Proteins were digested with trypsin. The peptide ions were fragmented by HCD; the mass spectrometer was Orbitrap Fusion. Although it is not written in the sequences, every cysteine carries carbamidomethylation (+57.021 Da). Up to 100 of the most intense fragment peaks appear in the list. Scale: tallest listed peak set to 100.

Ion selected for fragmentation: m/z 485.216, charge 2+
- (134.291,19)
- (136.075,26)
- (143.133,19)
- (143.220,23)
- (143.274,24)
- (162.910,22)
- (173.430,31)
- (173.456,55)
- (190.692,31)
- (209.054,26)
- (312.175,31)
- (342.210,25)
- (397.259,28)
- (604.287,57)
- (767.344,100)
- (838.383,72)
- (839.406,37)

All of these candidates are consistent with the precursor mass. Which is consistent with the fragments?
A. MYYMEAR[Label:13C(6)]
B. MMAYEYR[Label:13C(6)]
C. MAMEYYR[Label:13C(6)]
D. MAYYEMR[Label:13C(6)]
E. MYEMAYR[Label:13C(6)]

The answer is D, MAYYEMR[Label:13C(6)].

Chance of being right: 0.99
Fragment matches:
y5 767.344
y6 838.383
y4 604.287
y2 312.175
imm Y 136.075